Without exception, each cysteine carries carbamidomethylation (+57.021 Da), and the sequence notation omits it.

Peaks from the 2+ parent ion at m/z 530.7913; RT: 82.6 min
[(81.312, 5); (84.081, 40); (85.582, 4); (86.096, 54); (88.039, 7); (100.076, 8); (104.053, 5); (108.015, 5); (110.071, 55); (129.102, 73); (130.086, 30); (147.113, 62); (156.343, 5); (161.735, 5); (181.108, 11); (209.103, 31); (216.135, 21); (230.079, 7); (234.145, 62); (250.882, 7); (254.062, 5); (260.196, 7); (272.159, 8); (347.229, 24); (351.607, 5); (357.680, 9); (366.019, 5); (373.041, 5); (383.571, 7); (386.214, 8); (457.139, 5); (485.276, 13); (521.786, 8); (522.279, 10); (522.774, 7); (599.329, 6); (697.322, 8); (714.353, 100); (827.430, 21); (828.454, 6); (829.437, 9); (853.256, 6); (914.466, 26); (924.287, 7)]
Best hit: RSAAVNDLSK - 0.99
Modified residues: none
Theoretical neutral mass: 1059.5673 Da
Explained intensity: 71%
Cleavages seen: 5 of 9
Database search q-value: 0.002
Source protein: CagA (cagA, Q8KZH7)
Location: 1071-1080
Order taken from the database: R1-A4, V5-N6
Matched peaks:
- 714.353: b7
- 129.102: y1-18
- 234.145: y2
- 147.113: y1
- 86.096: Imm-L/I
- 84.081: Imm-K-17
- 130.086: y1-17
- 914.466: b9
- 347.229: y3
- 827.430: b8
- 216.135: y2-18
- 522.279: precursor-17^2+
- 357.680: b7^2+
- 386.214: b4
- 521.786: precursor-18^2+
- 697.322: b7-17
- 230.079: internal ND
- 88.039: Imm-D
- 599.329: b6

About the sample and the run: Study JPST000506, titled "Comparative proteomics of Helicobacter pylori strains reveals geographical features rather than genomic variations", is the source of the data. Conditions of this sample: organism: Helicobacter pylori. The proteins were cleaved with trypsin.